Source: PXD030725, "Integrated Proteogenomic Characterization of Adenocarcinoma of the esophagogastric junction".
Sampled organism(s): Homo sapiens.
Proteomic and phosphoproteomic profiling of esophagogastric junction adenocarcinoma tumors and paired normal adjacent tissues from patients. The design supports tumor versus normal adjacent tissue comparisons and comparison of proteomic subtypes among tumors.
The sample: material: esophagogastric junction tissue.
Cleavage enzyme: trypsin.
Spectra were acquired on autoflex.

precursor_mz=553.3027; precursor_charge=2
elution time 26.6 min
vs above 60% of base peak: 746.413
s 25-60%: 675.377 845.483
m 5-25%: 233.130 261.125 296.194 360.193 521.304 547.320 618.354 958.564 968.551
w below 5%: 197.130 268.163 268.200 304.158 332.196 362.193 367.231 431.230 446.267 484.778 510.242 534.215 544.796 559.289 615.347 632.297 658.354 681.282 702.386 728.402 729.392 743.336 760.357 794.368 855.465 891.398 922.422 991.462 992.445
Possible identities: {"M(+15.99)LVAGATSIAR": "99%"}
Mods: oxidation on M1
Molecular formula: C46H84N14O15S
Calculated monoisotopic mass: 1104.5961 Da
Explained intensity: 86%
Bond coverage: 7 of 10
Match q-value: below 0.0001
Measured neutral mass: 1104.591 Da
Order taken from the database: S8-R11
Explained peaks: 446.267 (y4), 547.320 (y5), 618.354 (y6), 675.377 (y7), 746.413 (y8), 845.483 (y9), 958.564 (y10), 261.125 (b2), 360.193 (b3), 431.230 (b4), 559.289 (b6), 658.354 (y7-NH3), 728.402 (y8-H2O), 729.392 (y8-NH3), 197.130 (b2-CH4SO), 296.194 (b3-CH4SO), 367.231 (b4-CH4SO), 233.130 (a2), 332.196 (a3), 521.304 (prec-CH4SO^2), 544.796 (prec-NH3^2)